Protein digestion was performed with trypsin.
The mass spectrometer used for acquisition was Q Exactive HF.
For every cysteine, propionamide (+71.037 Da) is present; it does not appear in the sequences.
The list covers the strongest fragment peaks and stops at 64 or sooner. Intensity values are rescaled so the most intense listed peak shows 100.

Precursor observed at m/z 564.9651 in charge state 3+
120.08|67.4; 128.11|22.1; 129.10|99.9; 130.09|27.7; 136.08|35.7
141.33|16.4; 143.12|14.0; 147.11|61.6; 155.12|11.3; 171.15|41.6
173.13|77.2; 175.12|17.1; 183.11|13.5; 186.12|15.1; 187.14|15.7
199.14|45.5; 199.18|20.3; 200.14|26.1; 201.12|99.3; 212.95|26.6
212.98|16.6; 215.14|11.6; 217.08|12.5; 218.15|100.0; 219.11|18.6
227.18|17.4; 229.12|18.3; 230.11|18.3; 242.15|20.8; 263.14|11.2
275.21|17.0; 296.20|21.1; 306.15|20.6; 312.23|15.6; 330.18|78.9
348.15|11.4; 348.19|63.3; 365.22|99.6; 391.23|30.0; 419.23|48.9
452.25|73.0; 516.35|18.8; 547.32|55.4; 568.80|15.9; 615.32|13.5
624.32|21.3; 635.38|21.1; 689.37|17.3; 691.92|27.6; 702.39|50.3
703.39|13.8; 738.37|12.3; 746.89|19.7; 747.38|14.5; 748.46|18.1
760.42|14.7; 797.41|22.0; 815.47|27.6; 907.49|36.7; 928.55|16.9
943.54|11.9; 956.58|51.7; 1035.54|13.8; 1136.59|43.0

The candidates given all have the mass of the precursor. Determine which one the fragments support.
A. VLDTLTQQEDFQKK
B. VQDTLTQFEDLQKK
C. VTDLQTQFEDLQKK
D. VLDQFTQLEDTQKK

VTDLQTQFEDLQKK, candidate C. Matched fragment ions of the b and y series: 3 for A, 9 for B, 11 for C and 3 for D.

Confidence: near certain, 99%
Peak assignments: 147.11 y1; 275.21 y2; 516.35 y4; 760.42 y6; 907.49 y7; 1035.54 y8; 1136.59 y9; 568.80 y9++; 689.37 y11++; 797.41 y13++; 201.12 b2; 129.10 y1-H2O; 130.09 y1-NH3; 624.32 y10-NH3++; 738.37 y12-NH3++; 183.11 b2-H2O; 173.13 a2; 120.08 F immonium